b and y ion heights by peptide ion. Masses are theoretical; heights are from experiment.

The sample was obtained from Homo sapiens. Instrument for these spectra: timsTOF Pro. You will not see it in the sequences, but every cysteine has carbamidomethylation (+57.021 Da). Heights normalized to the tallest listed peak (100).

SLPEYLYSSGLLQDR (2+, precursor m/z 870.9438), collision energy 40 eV
418.204 40 (y3)
427.219 77 (b4)
531.289 84 (y4)
590.282 80 (b5)
644.373 27 (y5)
701.394 100 (y6)
703.366 35 (b6)
788.426 41 (y7)
866.429 18 (b7)
875.458 87 (y8)
1038.521 59 (y9)
1151.605 45 (y10)
1210.599 35 (b11)
1314.669 4 (y11)
1443.711 26 (y12)

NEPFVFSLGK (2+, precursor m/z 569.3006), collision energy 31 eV
317.218 29 (y3)
404.250 69 (y4)
488.214 31 (b4)
551.319 100 (y5)
650.387 86 (y6)
797.456 39 (y7)
894.508 87 (y8)
991.488 29 (b9)

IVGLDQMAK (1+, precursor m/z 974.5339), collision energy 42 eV
592.276 80 (y5)
626.351 85 (b6)
757.391 100 (b7)
762.381 77 (y7)
828.428 79 (b8)

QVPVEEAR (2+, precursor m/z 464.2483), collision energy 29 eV
246.156 15 (y2)
375.199 14 (y3)
504.241 25 (y4)
603.310 21 (y5)
682.341 18 (b6)
700.362 100 (y6)